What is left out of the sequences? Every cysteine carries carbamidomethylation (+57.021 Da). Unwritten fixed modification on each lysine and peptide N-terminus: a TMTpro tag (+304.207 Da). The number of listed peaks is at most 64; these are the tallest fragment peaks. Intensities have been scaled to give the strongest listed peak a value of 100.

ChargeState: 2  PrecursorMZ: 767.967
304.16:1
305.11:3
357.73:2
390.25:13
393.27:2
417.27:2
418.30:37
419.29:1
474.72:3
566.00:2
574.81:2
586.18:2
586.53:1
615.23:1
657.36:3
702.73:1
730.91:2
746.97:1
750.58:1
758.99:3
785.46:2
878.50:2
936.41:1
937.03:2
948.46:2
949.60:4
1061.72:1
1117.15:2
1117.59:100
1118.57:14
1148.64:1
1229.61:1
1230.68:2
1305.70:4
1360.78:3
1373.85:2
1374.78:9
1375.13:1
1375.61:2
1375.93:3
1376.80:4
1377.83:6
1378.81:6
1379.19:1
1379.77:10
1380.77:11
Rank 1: LPAAGAYLSVLR - firm, 99%
PTMs: only the fixed ones
Calculated mass: 1533.9204 Da
Intensity explained: 66%
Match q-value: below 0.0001
Observed mass: 1533.919 Da
Residues the ladder does not order: P2-A3, G5-A6, L8-S9, V10-L11
Fragment assignments: 390.25 (a1), 418.30 (b1), 419.29 (b1 isotope), 657.36 (b4), 758.99 (parent-18^2), 785.46 (b6), 948.46 (b7), 949.60 (y9), 1117.59 (y11), 1118.57 (y11 isotope), 1148.64 (b9), 1230.68 (b10-17), 1360.78 (b11)

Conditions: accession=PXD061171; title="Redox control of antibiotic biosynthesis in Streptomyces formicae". Organism(s): Streptomyces formicae. Conditions of this sample: material: whole-cell biomass; medium: SFM agar; time: 5 days growth. The proteins had been digested by trypsin. MS instrument: Orbitrap Eclipse | fragmentation: CID. Expect fragment mass errors of up to 0.5 m/z.